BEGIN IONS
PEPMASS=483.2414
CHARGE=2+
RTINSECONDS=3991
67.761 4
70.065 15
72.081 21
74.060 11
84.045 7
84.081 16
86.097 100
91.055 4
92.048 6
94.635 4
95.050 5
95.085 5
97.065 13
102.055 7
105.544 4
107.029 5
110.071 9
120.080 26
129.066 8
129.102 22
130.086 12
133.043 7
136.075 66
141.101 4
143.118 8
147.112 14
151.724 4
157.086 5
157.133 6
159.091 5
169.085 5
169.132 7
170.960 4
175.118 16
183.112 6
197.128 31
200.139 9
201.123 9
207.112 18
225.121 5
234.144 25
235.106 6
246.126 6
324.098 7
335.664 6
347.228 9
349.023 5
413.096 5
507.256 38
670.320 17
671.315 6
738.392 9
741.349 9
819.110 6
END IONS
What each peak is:
y(1) +K 147.112
y(2) +S 234.144
y(3) +I 347.228
y(4) +C[Carbamidomethyl] 507.256
y(5) +Y 670.320
y(5)^2+ 335.664
y(6) +A 741.349
b(2) +[Gln->pyro-Glu]-QI 225.121
y(1)-H2O 129.102
y(1)-NH3 130.086
b(2)-H2O 207.112
a(1) 84.045
a(2) 197.128
internal IS-H2O 183.112
internal IS 201.123
internal AY 235.106
internal YC[Carbamidomethyl] 324.098
imm(K-NH3) 84.081
imm(L/I) 86.097
imm(C(cam)) 133.043
imm(Y) 136.075
Suggested sequence: [Gln->pyro-Glu]-QIAYC[Carbamidomethyl]ISK
Estimated probability: 0.99
Modifications: cyclisation to pyroglutamate on the N-terminus and carbamidomethylation on C5
Molecular formula: C43H68N10O13S
Calculated mass: 964.4688 Da
Share of listed intensity explained: 62%
Measured neutral mass: 964.468 Da
Order not shown by the fragments: Q1-I2

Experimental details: Sample details: organism: bacterioplankton community (unclassified bacteria); material: seawater, 0.2-3 µm filter fraction (free-living bacteria); setting: coastal North Sea, 1 m depth, spring phytoplankton bloom; time: sampling day 7; time of day: 9 pm (late); fraction: gel slice 20. Proteins were cut into peptides with trypsin. Acquisition: HCD on Q Exactive.